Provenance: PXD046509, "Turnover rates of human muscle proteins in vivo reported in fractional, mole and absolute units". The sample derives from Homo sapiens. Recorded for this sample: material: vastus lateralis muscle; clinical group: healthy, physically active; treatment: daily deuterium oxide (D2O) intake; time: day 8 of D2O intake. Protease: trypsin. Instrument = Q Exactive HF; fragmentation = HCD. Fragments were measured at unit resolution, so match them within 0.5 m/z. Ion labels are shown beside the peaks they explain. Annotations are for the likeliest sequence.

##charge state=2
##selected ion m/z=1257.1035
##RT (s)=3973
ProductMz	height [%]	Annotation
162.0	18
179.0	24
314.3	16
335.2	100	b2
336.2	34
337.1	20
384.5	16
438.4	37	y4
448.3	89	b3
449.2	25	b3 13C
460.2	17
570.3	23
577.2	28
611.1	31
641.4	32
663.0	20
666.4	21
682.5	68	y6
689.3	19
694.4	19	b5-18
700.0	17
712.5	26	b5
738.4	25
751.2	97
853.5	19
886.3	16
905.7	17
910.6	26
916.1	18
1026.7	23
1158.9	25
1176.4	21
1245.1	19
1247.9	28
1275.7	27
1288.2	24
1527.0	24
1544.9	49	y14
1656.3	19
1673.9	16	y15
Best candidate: [+43.0058]-YQLYTGAEPTTSEFTVLMHGPK
Confidence: low, 40%
Alternatives: other (low, 60%)